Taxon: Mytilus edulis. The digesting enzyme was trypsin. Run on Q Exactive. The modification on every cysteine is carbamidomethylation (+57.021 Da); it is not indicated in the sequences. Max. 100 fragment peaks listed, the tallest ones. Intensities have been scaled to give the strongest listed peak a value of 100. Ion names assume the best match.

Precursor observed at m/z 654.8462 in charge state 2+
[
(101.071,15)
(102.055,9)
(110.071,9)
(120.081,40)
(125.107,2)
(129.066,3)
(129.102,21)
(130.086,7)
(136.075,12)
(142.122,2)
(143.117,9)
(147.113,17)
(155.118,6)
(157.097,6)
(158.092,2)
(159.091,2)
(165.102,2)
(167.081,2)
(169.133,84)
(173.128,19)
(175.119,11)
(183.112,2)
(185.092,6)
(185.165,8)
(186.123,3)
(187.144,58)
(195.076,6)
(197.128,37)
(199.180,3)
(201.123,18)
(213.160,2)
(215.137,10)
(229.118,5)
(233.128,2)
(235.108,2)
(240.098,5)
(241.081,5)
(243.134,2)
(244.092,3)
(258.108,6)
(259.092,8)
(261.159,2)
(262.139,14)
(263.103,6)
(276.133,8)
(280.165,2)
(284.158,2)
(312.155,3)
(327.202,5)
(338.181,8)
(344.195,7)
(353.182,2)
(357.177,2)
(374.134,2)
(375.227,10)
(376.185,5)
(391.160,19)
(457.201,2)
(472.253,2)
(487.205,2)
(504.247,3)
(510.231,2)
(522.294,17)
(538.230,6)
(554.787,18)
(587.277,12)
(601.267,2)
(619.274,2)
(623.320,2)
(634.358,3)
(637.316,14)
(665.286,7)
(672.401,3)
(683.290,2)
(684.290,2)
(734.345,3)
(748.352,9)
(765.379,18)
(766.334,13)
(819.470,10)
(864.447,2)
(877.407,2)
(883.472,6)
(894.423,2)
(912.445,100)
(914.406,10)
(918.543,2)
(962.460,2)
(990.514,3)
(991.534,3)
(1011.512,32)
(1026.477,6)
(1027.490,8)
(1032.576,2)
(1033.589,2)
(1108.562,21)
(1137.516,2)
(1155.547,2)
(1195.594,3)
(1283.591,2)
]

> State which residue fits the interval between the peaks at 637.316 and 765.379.
The gap comes to 128.063. The residue that fits is glutamine (Q), residue mass 128.059.

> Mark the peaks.
147.11,y1
262.14,y2
375.23,y3
522.29,y4
637.32,y5
765.38,y6
912.45,y7
1011.51,y8
1108.56,y9
554.79,y9^2+
1195.59,y10
201.12,b2
129.10,y1-18
130.09,y1-17
748.35,y6-17
894.42,y7-18
183.11,b2-18
280.17,b3-18
173.13,a2
284.16,SPV internal
344.20,PVF internal
376.19,DFL internal
391.16,FQD internal
472.25,PVFQ internal
504.25,QDFL internal
538.23,FQDF internal
587.28,PVFQD internal
734.35,PVFQDF internal
101.07,imm. Q
120.08,imm. F

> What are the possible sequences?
{"LSPVFQDFLDK": 0.99}